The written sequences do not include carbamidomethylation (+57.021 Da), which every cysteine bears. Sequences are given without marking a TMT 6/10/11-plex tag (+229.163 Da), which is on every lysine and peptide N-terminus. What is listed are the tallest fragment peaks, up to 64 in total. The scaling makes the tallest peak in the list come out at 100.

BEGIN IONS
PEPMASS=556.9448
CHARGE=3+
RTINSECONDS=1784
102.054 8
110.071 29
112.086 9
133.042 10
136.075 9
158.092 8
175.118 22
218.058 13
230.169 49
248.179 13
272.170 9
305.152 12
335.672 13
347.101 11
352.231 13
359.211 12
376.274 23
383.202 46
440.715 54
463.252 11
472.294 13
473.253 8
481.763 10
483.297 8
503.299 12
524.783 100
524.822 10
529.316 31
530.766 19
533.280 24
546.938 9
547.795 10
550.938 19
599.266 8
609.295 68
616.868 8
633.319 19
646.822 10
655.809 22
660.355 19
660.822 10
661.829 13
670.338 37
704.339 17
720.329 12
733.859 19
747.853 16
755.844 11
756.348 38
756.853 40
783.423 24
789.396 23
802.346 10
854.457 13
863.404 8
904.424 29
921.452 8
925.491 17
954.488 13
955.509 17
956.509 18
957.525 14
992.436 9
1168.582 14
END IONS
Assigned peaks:
| m/z | ion |
|---|---|
| 175.118 | y1 |
| 609.295 | y5 |
| 305.152 | y5^2+ |
| 383.202 | y6^2+ |
| 440.715 | y7^2+ |
| 599.266 | y10^2+ |
| 655.809 | y11^2+ |
| 359.211 | b1 |
| 472.294 | b2 |
| 529.316 | b3 |
| 660.355 | b4 |
| 789.396 | b5 |
| 904.424 | b6 |
| 530.766 | b7^2+ |
| 660.822 | b9^2+ |
| 704.339 | b10^2+ |
| 747.853 | b11^2+ |
| 158.092 | y1-NH3 |
| 863.404 | y7-NH3 |
| 992.436 | y8-NH3 |
| 550.938 | precursor-H2O^3+ |
| 102.054 | immonium E |
| 112.086 | immonium R-NH3 |
| 136.075 | immonium Y |
| 230.169 | intact tag |
Putative IDs:
- ELGMEDRPYSSR: 99%
Formula: C67[13C]4H114N19[15N]O24S; Calculated mass: 1667.8140 Da; Error: -0.9 ppm; Share of listed intensity explained: 44%; Backbone bonds with an ion: 10 of 11; Source protein: ADP-ribosylhydrolase ARH3 (ADPRS, A0ABI7ZRU0); Protein positions: 238-249; Organism: Felis catus; Measured neutral mass: 1667.813 Da

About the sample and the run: The biological material was derived from Felis catus. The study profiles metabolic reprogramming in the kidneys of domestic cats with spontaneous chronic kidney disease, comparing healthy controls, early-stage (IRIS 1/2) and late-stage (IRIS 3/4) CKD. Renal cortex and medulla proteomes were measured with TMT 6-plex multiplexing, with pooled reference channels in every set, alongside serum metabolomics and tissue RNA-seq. Sample conditions: material: kidney cortex. Enzyme: trypsin. The instrument was Orbitrap Fusion Lumos.